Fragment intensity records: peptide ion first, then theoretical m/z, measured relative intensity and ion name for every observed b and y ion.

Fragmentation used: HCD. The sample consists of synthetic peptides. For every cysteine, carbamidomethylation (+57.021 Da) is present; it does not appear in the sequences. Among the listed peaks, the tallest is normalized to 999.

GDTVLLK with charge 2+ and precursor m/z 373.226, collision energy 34
147.113 999 y1
173.056 265 b2
236.678 14 y4++
260.197 890 y2
274.103 132 b3
287.202 4 y5++
373.172 27 b4
373.281 739 y3
472.349 352 y4
486.256 5 b5
573.397 249 y5
688.424 9 y6

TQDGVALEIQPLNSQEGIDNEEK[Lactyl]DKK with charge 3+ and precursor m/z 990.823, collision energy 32
147.113 267 y1
230.114 948 b2
275.208 272 y2
345.140 217 b3
390.235 128 y3
402.162 266 b4
481.743 11 y7++
501.230 164 b5
539.257 68 y8++
572.267 179 b6
590.351 178 y4
595.799 29 y9++
719.393 110 y5
796.376 232 y13++
814.394 14 b8
848.436 83 y6
853.397 82 y14++
927.478 23 b9
958.466 999 y16++
962.479 263 y7
1022.495 32 y17++
1055.537 86 b10
1077.506 190 y8
1079.037 107 y18++
1143.558 270 y19++
1190.590 24 y9
1200.100 152 y20++
1235.619 374 y21++
1247.611 93 y10
1265.674 59 b12
1285.153 27 y22++
1313.664 159 y23++
1371.177 22 y24++
1376.654 155 y11
1466.749 39 b14
1591.745 115 y13
1705.787 28 y14
1915.924 153 y16

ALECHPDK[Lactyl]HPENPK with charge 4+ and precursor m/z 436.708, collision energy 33
147.113 153 y1
185.128 150 b2
244.166 372 y2
292.656 301 y5++
354.660 19 b6++
358.208 179 y3
361.185 52 y6++
378.524 31 y9+++
424.211 61 y10+++
461.243 191 y7++
487.251 112 y4
518.757 42 y8++
533.240 51 b13+++
567.283 659 y9++
584.304 999 y5
635.812 104 y10++
715.828 45 y11++
721.363 88 y6
921.479 51 y7
1036.506 56 y8
1133.559 164 y9

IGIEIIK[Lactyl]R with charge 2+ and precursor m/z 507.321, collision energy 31
171.113 325 b2
175.119 195 y1
284.197 113 b3
301.205 22 y4++
365.727 1 y5++
375.235 164 y2
413.239 154 b4
422.269 29 y6++
450.779 3 y7++
488.319 477 y3
526.324 31 b5
601.403 613 y4
639.408 2 b6
730.446 999 y5
839.524 1 b7
843.530 196 y6
900.551 818 y7

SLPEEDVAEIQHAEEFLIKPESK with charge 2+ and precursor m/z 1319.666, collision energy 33
234.145 488 y2
298.176 114 b3
460.240 999 y4
588.335 376 y5

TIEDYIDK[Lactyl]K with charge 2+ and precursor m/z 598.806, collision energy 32
147.113 116 y1
215.139 848 b2
347.229 797 y2
427.219 14 y6++
459.209 91 b4
462.256 492 y3
575.340 275 y4
622.272 15 b5
738.403 396 y5
850.383 35 b7
853.430 412 y6
982.473 999 y7
1050.499 8 b8
1095.557 34 y8

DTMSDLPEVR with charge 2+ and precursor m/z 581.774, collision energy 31
175.119 501 y1
217.082 450 b2
274.187 323 y2
435.154 60 b4
500.283 988 y4
524.261 53 y9++
550.181 42 b5
613.367 579 y5
728.394 460 y6
815.426 999 y7
946.466 340 y8

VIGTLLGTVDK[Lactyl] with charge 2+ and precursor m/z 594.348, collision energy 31
213.160 488 b2
270.181 103 b3
296.153 14 y5++
334.161 362 y2
371.229 128 b4
433.229 107 y3
459.761 4 y8++
484.313 23 b5
534.277 87 y4
544.814 28 y10++
591.298 327 y5
704.383 383 y6
755.466 2 b8
817.467 169 y7
918.514 101 y8
969.562 7 b10
975.536 999 y9
1088.620 101 y10

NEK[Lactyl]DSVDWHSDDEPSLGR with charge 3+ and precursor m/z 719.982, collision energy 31
175.119 999 y1
244.093 564 b2
265.158 70 y5++
345.224 200 y3
387.193 59 y7++
444.209 462 b3
488.223 72 y9++
529.309 541 y5
556.752 176 y10++
559.236 48 b4
646.268 9 b5
649.792 161 y11++
658.352 316 y6
707.305 325 y12++
756.839 495 y13++
773.379 277 y7
800.355 348 y14++
815.319 11 b13++
857.869 279 y15++
888.406 176 y8
957.927 170 y16++
975.438 891 y9
1112.497 190 y10
1298.576 60 y11
1599.703 21 y14
1629.630 10 b13